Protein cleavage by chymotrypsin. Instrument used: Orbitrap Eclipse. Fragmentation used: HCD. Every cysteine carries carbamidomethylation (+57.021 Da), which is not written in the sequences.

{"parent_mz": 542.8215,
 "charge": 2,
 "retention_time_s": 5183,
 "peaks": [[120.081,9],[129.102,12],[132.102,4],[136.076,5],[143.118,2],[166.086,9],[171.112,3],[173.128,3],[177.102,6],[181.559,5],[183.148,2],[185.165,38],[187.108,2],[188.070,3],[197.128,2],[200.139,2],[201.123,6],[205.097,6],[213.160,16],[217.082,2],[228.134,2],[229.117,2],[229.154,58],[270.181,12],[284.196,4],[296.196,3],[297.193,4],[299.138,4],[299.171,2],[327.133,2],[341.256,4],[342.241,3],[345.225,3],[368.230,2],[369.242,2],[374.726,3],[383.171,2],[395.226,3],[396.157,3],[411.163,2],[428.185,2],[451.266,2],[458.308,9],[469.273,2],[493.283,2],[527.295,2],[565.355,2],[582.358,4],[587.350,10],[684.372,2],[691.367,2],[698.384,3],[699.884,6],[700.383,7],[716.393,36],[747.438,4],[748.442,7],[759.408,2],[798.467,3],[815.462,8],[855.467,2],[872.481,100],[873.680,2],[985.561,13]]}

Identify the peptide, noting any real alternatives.
VLGVEELRGL
Reliability: 99%
Close rivals: nothing close

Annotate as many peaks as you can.
y1 132.102, y3 345.225, y4 458.308, y5 587.350, y6 716.393, y7 815.462, y8 872.481, y9 985.561, y9^2 493.283, b2 213.160, b3 270.181, y2-H2O 171.112, y6-H2O 698.384, a2 185.165, internal-VE-CO 201.123, internal-VE 229.117